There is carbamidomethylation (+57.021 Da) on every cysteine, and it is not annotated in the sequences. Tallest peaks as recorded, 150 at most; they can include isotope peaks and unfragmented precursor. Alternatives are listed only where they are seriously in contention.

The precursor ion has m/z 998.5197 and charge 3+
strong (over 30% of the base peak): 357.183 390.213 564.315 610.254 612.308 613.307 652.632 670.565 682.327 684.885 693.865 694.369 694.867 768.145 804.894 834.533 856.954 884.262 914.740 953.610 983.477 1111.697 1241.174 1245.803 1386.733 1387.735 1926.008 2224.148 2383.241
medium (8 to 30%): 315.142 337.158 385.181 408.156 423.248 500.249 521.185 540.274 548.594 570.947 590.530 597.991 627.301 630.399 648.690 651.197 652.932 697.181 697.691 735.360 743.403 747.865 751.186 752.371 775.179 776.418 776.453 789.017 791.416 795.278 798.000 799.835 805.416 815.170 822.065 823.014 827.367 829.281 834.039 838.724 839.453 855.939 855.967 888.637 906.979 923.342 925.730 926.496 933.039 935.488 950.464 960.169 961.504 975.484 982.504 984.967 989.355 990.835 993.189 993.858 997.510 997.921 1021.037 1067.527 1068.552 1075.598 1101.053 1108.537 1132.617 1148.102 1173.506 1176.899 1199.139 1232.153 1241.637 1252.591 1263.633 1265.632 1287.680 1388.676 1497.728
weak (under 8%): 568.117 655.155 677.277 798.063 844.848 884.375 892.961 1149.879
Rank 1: AQNAQVSAGQIGGTPNLPGTGLNATITAQSR
Certainty: 0.90
Other candidates: n/a
Mods: none
Formula: C124H209N41O45
Matched intensity: 29%
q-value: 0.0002
Protein: Efflux pump membrane transporter (acrB2, A0A0H3C4R5)
Location: 210-240
Protein's organism: Caulobacter vibrioides
Neutral mass: 2992.537 Da
Order taken from the database: A1-A4, G9-I11, G12-T14, P15-L17, P18-L22, N23-A24, T25-A28, Q29-R31
Fragment ions:
390.213  y3
776.418  y7
961.504  y9
1386.733  y14
693.865  y14++
855.967  y17++
1926.008  y20
2224.148  y23
1148.102  y24++
1241.174  y26++
385.181  b4
612.308  b6
1068.552  b11
926.496  y19-NH3++
1232.153  y26-H2O++
682.327  b7-NH3
752.371  b8-H2O
1108.537  b12-NH3
1265.632  b14-H2O
540.274  internal PGTGLN
613.307  b6 isotope
694.369  y14++ isotope
694.867  y14++ 2nd isotope
1387.735  y14 isotope

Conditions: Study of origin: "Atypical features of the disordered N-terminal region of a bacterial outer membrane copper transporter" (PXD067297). The sample derives from Caulobacter vibrioides NA1000. Sample details: strain: NA1000; medium: PYE. Proteins were digested with trypsin. Instrument used: timsTOF Pro.